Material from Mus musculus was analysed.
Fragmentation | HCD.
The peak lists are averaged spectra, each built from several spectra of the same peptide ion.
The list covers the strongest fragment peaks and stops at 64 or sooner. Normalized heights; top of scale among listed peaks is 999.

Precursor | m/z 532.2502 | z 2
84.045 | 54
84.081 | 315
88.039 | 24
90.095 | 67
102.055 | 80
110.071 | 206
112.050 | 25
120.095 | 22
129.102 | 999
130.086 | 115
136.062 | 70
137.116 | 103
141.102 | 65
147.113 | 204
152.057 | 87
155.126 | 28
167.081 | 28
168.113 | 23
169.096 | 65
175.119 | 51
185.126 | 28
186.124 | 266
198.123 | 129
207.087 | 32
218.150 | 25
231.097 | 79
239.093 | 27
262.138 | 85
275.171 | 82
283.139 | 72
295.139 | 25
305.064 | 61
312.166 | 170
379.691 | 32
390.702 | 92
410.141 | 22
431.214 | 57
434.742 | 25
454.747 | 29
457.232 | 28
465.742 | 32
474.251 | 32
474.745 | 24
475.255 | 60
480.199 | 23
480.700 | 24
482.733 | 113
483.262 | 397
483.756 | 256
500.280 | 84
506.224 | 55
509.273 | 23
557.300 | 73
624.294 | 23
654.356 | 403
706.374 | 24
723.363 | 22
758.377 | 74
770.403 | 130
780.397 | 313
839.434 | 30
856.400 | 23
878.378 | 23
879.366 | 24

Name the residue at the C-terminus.
K (lysine).

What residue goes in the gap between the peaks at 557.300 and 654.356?
Measured gap 97.056 versus residue mass 97.053: a match to proline (P).

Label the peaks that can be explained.
147.113 y1 +K, 218.150 y2 +A, 275.171 y3 +G, 500.280 y5 +PQ, 557.300 y6 +G, 654.356 y7 +P, 878.378 y9 +GS(+79.97), 186.124 b2 +GK, 410.141 b4 +GS(+79.97), 129.102 y1-H2O, 130.086 y1-NH3, 780.397 y9-H3PO4, 390.702 y9-H3PO4 2+, 454.747 y10-H3PO4 2+, 168.113 b2-H2O, 169.096 b2-NH3, 312.166 b4-H3PO4, 483.262 p-H3PO4 2+, 283.139 internal-GPQ, 84.045 immonium Q-NH3, 84.081 immonium K-NH3, 483.756 p-H3PO4 2+ isotope, 879.366 y9 isotope

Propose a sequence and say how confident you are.
GKGS(+79.97)PGPQGAK (99%)

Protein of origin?
Treacle protein (Tcof1, O08784), residues 1239 to 1249.

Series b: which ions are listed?
b2 and b4.

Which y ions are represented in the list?
y1, y2, y3, y5, y6, y7 and y9.

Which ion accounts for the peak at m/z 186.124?
That peak, m/z 186.124, is b2: the first 2 residues (GK), charge 1+.